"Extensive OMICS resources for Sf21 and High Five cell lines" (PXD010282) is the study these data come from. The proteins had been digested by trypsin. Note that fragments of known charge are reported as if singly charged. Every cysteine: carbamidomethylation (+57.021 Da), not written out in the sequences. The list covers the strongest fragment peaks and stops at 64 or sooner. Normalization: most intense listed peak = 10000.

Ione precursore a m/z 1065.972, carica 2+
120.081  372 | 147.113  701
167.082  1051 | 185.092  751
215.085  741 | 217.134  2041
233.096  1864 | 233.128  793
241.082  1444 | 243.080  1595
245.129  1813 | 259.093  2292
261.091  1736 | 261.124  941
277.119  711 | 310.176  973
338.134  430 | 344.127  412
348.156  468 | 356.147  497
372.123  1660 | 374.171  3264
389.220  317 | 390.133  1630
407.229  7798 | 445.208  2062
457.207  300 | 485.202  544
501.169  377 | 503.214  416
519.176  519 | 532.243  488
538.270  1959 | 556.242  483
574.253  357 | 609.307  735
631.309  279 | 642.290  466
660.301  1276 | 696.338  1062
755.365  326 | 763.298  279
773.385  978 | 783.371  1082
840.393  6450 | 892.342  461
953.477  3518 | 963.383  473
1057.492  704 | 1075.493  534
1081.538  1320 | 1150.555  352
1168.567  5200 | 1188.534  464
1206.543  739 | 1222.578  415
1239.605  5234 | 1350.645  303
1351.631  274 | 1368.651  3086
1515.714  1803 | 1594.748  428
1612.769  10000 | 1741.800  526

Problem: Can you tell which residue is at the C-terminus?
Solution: That is lysine (K).

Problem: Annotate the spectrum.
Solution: {"147.11": "y1 +K", "310.18": "y2 +Y", "407.23": "y3 +P", "538.27": "y4 +M", "609.31": "y5 +A", "696.34": "y6 +S", "783.37": "y7 +S", "840.39": "y8 +G", "953.48": "y9 +I", "1081.54": "y10 +Q", "1168.57": "y11 +S", "1239.61": "y12 +A", "1368.65": "y13 +E", "1515.71": "y14 +F", "1612.77": "y15 +P", "1741.80": "y16 +E", "261.09": "b2 +EM", "390.13": "b3 +E", "519.18": "b4 +E", "763.30": "b6 +PF", "892.34": "b7 +E", "963.38": "b8 +A", "389.22": "y3-H2O", "1150.56": "y11-H2O", "1222.58": "y12-NH3", "1350.65": "y13-H2O", "1351.63": "y13-NH3", "1594.75": "y15-H2O", "243.08": "b2-H2O", "372.12": "b3-H2O", "501.17": "b4-H2O", "233.10": "a2", "217.13": "internal PF-CO", "233.13": "internal PY-CO", "241.08": "internal EE-H2O", "245.13": "internal PF", "259.09": "internal EE", "261.12": "internal PY", "277.12": "internal FE", "338.13": "internal EEP-H2O", "348.16": "internal FEA", "356.15": "internal EEP", "374.17": "internal EPF", "445.21": "internal PFEA", "503.21": "internal EEPF", "532.24": "internal PFEAS", "660.30": "internal PFEASQ", "120.08": "Imm-F"}

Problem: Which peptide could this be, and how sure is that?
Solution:
  EMEEPFEASQIGSSAMPYK [0.99]

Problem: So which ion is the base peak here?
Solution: m/z 1612.769, ion y15, the last 15 residues (PFEASQIGSSAMPYK), charge 1+.

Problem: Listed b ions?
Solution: b2, b3, b4, b6, b7 and b8.

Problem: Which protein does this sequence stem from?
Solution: Adenylosuccinate lyase (LOC113494722, A0A7E5VKZ8, Trichoplusia ni), residues 282 to 300 (not unique: other genes encoding it, 1).